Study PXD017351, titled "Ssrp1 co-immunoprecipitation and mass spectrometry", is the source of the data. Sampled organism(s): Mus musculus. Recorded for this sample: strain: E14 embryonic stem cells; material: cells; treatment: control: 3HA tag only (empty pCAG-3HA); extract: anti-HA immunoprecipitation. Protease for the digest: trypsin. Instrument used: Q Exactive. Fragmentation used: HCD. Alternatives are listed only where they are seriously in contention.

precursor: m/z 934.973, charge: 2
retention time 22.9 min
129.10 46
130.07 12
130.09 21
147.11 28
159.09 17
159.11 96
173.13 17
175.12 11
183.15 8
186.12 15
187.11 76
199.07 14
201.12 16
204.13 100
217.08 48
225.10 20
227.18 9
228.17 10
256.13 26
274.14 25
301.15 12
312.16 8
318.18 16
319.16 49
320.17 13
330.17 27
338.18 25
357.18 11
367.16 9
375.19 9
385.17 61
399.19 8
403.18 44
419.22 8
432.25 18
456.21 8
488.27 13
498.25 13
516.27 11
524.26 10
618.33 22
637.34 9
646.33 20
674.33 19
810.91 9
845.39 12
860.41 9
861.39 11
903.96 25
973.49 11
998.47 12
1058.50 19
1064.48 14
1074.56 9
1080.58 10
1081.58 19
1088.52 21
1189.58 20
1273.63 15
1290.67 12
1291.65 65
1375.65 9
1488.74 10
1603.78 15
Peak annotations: y1 +K (147.11), b2 +IS (201.12), b3 +H (338.18), b4 +W (524.26), b5 +L (637.34), y1-H2O (129.10), y1-NH3 (130.09), b3-H2O (320.17), a2 (173.13), imm. W (159.09)
Top candidate: ISHWLLQQGSDLSEQK, probability 90%
Elemental formula: C82H129N23O27
Calculated mass: 1867.9428 Da
Matched intensity: 15%
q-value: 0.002
Observed mass: 1867.931 Da